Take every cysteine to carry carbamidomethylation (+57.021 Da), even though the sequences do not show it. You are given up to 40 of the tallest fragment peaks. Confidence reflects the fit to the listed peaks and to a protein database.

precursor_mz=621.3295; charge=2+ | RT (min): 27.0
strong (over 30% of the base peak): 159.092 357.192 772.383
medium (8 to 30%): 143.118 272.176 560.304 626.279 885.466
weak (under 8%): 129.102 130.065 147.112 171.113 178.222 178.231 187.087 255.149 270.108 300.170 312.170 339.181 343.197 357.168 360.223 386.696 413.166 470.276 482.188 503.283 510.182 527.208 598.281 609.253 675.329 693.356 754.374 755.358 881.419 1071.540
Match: GIWIPDGE(me)NVK 0.90
Modifications: methylation on E8; Formula: C57H88N14O17; Calculated mass: 1240.6452 Da; Mass error: -0.6 ppm; Intensity explained: 90%; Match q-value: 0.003; Protein: Receptor tyrosine-protein kinase erbB-2 (ERBB2, P04626); Location: 737-747; Species: Homo sapiens; Neutral mass: 1240.644 Da
Ion assignments: 147.112 y1, 360.223 y3, 503.283 y4, 560.304 y5, 675.329 y6, 772.383 y7, 386.696 y7 2+, 885.466 y8, 1071.540 y9, 171.113 b2, 357.192 b3, 470.276 b4, 129.102 y1-H2O, 343.197 y3-NH3, 754.374 y7-H2O, 755.358 y7-NH3, 339.181 b3-H2O, 143.118 a2, 270.108 internal-PDG, 272.176 internal-IW-CO, 300.170 internal-IW, 413.166 internal-PDGE(me), 527.208 internal-PDGE(me)N, 626.279 internal-PDGE(me)NV, 159.092 imm. W

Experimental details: Species sampled: Homo sapiens. Sample conditions: material: ErbB2 immunoprecipitate, gel band. The digesting enzyme was trypsin. Instrument and fragmentation method: Orbitrap Fusion, HCD.